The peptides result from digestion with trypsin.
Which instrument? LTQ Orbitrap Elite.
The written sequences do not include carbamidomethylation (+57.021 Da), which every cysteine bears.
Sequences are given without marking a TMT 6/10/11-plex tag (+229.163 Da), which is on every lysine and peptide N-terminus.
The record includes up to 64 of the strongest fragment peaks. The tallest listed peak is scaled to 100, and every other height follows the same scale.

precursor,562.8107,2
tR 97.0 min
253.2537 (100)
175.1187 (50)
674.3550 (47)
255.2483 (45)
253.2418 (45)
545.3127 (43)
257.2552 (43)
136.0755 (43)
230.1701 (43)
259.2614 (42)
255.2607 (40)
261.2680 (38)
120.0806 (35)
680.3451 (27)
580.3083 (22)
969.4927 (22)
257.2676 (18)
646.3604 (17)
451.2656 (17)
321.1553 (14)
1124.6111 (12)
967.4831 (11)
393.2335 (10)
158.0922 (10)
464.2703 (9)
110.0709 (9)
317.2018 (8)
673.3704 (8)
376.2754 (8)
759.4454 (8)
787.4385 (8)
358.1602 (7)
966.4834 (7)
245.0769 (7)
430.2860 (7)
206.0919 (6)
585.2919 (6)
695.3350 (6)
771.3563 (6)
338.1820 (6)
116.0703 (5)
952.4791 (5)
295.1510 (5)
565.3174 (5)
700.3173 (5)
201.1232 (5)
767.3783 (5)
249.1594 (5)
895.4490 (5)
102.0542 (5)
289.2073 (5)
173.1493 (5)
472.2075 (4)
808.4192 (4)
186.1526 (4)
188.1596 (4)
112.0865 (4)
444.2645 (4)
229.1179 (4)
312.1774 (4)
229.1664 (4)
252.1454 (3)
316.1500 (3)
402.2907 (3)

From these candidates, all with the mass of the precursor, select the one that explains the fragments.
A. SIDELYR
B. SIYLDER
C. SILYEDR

Choice A (SIDELYR). b and y ions matched in the spectrum: 11 for A, 5 for B and 5 for C.

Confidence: 99%
Ions assigned: {"y1+": 175.1187, "b4+": 674.3550, "b3+": 545.3127, "imm(Y)": 136.0755, "cleaved tag": 230.1701, "y4+": 580.3083, "a4+": 646.3604, "y3+": 451.2656, "y2-NH3+": 321.1553, "prec+": 1124.6111, "y1-NH3+": 158.0922, "b1+": 317.2018, "a5+": 759.4454, "b5+": 787.4385, "internal IDE": 358.1602, "b2+": 430.2860, "y5+": 695.3350, "y2+": 338.1820, "imm(E)": 102.0542, "a1+": 289.2073, "y6+": 808.4192, "imm(R-NH3)": 112.0865, "a2+": 402.2907}